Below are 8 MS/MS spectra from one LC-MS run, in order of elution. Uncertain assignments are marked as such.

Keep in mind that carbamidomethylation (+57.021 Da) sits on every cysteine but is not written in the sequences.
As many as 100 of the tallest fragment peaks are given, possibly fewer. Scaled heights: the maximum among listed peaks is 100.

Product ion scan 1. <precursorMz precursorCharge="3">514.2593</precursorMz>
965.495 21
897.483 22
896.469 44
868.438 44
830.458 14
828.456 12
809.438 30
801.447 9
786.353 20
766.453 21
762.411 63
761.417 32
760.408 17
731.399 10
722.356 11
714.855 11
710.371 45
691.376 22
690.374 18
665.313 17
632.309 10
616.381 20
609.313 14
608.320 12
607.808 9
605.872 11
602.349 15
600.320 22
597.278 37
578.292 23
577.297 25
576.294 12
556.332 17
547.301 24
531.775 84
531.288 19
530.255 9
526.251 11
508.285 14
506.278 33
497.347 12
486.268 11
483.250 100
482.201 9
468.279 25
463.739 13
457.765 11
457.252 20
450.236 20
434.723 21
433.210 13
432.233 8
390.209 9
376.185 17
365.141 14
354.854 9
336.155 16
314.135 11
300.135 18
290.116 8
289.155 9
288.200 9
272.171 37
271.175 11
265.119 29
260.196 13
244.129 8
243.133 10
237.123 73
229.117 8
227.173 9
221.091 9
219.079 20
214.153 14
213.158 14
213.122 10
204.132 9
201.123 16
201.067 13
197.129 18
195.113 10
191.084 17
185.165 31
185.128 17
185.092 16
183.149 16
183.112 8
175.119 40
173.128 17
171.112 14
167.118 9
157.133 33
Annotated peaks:
| m/z | ion |
|---|---|
| 175.12 | y1 |
| 547.30 | y4 |
| 868.44 | y7 |
| 434.72 | y7^2+ |
| 965.50 | y8 |
| 483.25 | y8^2+ |
| 531.78 | y9^2+ |
| 365.14 | b4 |
| 432.23 | y3-H2O |
| 608.32 | y11-NH3^2+ |
| 290.12 | b3-H2O |
Top hit: SGYGLPPPSHPQFR at M+1 [90%]
Elemental formula: C71H102N20O19 | Matched intensity: 21%

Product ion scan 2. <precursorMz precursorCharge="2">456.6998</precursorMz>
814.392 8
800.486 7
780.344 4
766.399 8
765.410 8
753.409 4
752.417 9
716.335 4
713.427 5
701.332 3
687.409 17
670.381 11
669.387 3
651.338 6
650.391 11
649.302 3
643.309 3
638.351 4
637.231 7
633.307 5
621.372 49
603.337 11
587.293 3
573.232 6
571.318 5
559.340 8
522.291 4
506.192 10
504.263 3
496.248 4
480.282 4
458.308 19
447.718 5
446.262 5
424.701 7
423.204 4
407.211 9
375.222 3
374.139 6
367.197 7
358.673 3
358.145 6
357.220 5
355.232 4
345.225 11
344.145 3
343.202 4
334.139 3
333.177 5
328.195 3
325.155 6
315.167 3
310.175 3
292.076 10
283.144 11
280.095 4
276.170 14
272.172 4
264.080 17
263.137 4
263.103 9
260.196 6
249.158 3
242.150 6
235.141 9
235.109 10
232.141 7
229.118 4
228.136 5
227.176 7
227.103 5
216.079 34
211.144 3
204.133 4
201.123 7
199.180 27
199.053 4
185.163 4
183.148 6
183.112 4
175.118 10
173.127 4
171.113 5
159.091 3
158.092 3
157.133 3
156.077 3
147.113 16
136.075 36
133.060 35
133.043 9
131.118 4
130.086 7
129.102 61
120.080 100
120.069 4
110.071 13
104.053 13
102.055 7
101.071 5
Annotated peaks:
| m/z | ion |
|---|---|
| 133.06 | y1 |
| 280.10 | y2 |
| 506.19 | y4 |
| 637.23 | y5 |
| 276.17 | b2 |
| 407.21 | b3 |
| 504.26 | b4 |
| 633.31 | b5 |
| 780.34 | b6 |
| 573.23 | y5-CH4SO |
| 701.33 | y6-CH4SO |
| 424.70 | p-CH4SO^2+ |
| 358.15 | internal-MPE |
| 374.14 | internal-PEM(ox) |
| 102.06 | imm E |
| 104.05 | imm M |
| 120.08 | imm F |
Top hit: FKMPEM(ox)N [35%] / other [65%]

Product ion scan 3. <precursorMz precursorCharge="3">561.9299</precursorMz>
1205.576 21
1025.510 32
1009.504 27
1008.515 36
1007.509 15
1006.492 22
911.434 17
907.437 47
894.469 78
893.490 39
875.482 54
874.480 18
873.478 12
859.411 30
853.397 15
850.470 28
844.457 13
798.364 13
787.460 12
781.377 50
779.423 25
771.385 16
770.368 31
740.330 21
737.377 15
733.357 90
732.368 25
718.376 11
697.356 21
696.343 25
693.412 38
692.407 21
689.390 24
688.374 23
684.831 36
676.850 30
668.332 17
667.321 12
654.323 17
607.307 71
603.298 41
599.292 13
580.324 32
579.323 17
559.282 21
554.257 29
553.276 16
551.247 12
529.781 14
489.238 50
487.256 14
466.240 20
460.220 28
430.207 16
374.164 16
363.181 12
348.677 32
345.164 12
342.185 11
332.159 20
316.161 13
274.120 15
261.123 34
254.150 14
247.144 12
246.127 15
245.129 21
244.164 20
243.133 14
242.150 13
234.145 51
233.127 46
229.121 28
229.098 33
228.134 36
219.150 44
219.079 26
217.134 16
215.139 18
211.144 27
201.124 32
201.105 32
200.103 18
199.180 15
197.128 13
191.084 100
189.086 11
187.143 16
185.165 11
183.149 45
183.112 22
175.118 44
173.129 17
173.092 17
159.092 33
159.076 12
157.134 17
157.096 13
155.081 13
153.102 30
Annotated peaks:
| m/z | ion |
|---|---|
| 234.15 | y2 |
| 363.18 | y3 |
| 607.31 | y5 |
| 770.37 | y6 |
| 907.44 | y7 |
| 1006.49 | y8 |
| 1205.58 | y10 |
| 603.30 | y10^2+ |
| 684.83 | y11^2+ |
| 733.36 | y12^2+ |
| 489.24 | y12^3+ |
| 219.08 | b2 |
| 173.09 | y3-H2O^2+ |
| 191.08 | a2 |
| 332.16 | internal-PYA |
| 460.22 | internal-PYAQ |
| 559.28 | internal-PYAQV |
| 696.34 | internal-PYAQVH |
Top hit: SMPYAQVHYPFESK [99%]
Elemental formula: C78H110N18O22S | Error: -5.0 ppm | Matched intensity: 27%

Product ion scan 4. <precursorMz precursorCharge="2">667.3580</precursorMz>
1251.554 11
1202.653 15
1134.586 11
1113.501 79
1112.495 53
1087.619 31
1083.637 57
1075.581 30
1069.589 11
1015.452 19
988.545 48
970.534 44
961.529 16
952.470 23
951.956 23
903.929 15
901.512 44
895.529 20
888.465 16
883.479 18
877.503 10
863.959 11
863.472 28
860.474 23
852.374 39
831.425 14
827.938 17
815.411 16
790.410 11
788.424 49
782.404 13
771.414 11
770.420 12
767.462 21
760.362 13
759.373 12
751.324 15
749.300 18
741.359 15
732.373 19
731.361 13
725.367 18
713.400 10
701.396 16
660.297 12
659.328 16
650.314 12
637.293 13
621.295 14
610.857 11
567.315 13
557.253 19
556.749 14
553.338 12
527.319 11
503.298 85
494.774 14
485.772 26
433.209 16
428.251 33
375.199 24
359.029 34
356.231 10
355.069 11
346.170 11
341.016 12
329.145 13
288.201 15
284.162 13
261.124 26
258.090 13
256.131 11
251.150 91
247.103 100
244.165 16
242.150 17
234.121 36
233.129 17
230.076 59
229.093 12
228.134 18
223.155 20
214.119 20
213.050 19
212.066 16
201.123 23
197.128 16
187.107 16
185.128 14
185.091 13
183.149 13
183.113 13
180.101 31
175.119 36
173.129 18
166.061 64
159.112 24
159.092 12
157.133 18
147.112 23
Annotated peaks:
| m/z | ion |
|---|---|
| 247.10 | y2 |
| 346.17 | y3 |
| 433.21 | y4 |
| 831.43 | y8 |
| 356.23 | b4 |
| 503.30 | b5 |
| 701.40 | b7 |
| 788.42 | b8 |
| 901.51 | b9 |
| 988.55 | b10 |
| 494.77 | b10^2+ |
| 1087.62 | b11 |
| 229.09 | y2-H2O |
| 230.08 | y2-NH3 |
| 329.15 | y3-NH3 |
| 770.42 | b8-H2O |
| 771.41 | b8-NH3 |
| 970.53 | b10-H2O |
| 485.77 | b10-H2O^2+ |
| 1069.59 | b11-H2O |
| 228.13 | internal-GVA |
Top hit: KGVAFPTSISVNN [99%]
Elemental formula: C59H96N16O19 | Error: -1.7 ppm | Matched intensity: 28%

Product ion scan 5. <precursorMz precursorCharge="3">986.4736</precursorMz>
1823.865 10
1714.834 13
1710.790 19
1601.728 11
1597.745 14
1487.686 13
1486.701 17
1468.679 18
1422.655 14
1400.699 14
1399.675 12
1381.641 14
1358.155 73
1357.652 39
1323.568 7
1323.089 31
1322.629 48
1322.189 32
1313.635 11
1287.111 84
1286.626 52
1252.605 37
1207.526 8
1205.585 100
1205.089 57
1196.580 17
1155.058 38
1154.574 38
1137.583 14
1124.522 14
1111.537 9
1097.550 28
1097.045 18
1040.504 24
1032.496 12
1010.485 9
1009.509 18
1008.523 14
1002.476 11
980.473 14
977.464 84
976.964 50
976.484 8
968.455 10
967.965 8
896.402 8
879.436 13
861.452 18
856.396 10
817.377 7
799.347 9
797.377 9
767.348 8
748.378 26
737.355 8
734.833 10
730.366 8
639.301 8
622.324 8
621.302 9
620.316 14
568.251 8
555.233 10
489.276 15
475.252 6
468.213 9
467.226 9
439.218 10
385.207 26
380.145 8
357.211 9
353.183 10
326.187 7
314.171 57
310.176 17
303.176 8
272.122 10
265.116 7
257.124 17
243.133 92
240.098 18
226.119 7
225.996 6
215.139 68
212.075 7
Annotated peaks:
| m/z | ion |
|---|---|
| 310.18 | y2 |
| 439.22 | y3 |
| 568.25 | y4 |
| 639.30 | y5 |
| 767.35 | y6 |
| 896.40 | y7 |
| 1124.52 | y9 |
| 1252.61 | y10 |
| 1381.64 | y11 |
| 1468.68 | y12 |
| 734.83 | y12^2+ |
| 1597.75 | y13 |
| 1710.79 | y14 |
| 1823.87 | y15 |
| 976.96 | y16^2+ |
| 1097.55 | y18^2+ |
| 1155.06 | y19^2+ |
| 1205.59 | y20^2+ |
| 1287.11 | y21^2+ |
| 1322.63 | y22^2+ |
| 1358.16 | y23^2+ |
| 1422.66 | y24^2+ |
| 243.13 | b2 |
| 314.17 | b3 |
| 385.21 | b4 |
| 967.97 | y16-H2O^2+ |
| 968.46 | y16-NH3^2+ |
| 1032.50 | y17-NH3^2+ |
| 1196.58 | y20-H2O^2+ |
| 1313.64 | y22-H2O^2+ |
| 215.14 | a2 |
| 357.21 | a4 |
| 980.47 | p-H2O^3+ |
| 265.12 | internal-YT |
| 272.12 | internal-EAA |
| 380.15 | internal-YTD |
| 977.46 | y16^2+ M+1 |
Top hit: LEAAYTDLQQ(deam)ILESEKDLEQAEEYK [35%] / LEAAYTDLQQILESEKDLEQAEEYK at M+1 [20%] / LEAAYTDLQ(deam)QILESEKDLEQAEEYK [20%] / other [25%]

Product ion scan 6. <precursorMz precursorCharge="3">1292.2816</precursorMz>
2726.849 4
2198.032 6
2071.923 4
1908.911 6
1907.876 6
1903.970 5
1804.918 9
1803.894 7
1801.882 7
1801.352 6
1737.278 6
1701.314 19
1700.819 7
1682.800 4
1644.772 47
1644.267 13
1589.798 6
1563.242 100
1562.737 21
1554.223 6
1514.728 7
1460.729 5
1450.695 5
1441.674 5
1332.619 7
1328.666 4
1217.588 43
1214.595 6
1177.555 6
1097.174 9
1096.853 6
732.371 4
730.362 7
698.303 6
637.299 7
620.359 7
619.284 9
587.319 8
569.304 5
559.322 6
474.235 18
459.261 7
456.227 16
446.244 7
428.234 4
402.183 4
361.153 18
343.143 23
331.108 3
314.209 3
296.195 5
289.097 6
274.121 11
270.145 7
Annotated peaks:
| m/z | ion |
|---|---|
| 620.36 | y5 |
| 1217.59 | y10 |
| 1332.62 | y11 |
| 1460.73 | y12 |
| 1803.89 | y15 |
| 1514.73 | y25^2+ |
| 1563.24 | y26^2+ |
| 1644.77 | y27^2+ |
| 1701.31 | y28^2+ |
| 1801.35 | y30^2+ |
| 274.12 | b2 |
| 361.15 | b3 |
| 474.24 | b4 |
| 587.32 | b5 |
| 2071.92 | b17 |
| 1441.67 | y24-NH3^2+ |
| 1554.22 | y26-H2O^2+ |
| 343.14 | b3-H2O |
| 456.23 | b4-H2O |
| 569.30 | b5-H2O |
| 732.37 | b6-H2O |
| 446.24 | a4 |
| 296.20 | internal-SII-H2O |
| 314.21 | internal-SII |
Top hit: LCSIIYPEEN(deam)EVTEFFVTLEKDPQQEDFLQGR [35%] / LCSIIYPEENEVTEFFVTLEKDPQQEDFLQGR at M+1 [5%] / other [60%]
The extra dalton could be deamidation or an isotope peak.

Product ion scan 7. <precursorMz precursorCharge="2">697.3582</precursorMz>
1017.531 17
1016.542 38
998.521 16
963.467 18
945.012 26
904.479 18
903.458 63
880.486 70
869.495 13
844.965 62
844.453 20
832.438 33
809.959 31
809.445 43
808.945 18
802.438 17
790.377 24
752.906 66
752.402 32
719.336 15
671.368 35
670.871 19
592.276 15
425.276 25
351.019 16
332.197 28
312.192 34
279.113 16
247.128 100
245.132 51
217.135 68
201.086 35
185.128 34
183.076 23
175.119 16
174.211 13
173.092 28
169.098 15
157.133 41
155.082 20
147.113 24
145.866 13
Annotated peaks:
| m/z | ion |
|---|---|
| 247.13 | y2 |
| 802.44 | y7 |
| 185.13 | b2 |
| 332.20 | b3 |
| 592.28 | b5 |
| 790.38 | b7 |
| 903.46 | b8 |
| 1016.54 | b9 |
| 998.52 | b9-H2O |
| 157.13 | a2 |
| 312.19 | internal-PTL |
| 425.28 | internal-PTLL |
Top hit: ALFMEPTLLMLD [99%]
Elemental formula: C64H104N12O18S2 | Error: -1.0 ppm | Matched intensity: 33%

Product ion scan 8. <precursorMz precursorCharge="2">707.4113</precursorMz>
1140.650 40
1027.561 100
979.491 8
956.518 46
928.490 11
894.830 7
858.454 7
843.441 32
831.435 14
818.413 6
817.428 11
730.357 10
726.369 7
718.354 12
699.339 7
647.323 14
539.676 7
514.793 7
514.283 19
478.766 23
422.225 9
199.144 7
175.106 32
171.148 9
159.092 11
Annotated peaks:
| m/z | ion |
|---|---|
| 175.11 | y2 |
| 730.36 | b6 |
| 843.44 | b7 |
| 956.52 | b8 |
| 1027.56 | b9 |
| 1140.65 | b10 |
| 171.15 | internal-VV-CO |
| 199.14 | internal-VV |
| 647.32 | internal-PCYLI |
| 718.35 | internal-PCYLIA |
Top hit: VPIPCYLIALVVG [98%]
Elemental formula: C68H112N14O16S | Error: -1.5 ppm | Matched intensity: 66%

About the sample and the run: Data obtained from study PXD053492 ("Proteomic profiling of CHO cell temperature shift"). Organism(s): Cricetulus griseus. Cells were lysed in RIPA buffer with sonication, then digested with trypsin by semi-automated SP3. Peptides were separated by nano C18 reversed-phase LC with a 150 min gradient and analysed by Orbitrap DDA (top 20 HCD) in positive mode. Sample conditions: strain: CHO-K1 (monoclonal antibody producing); material: cells; medium: SFM-II; treatment: temperature shift to 31 °C. Enzyme: trypsin. MS instrument: Orbitrap Eclipse | fragmentation: HCD.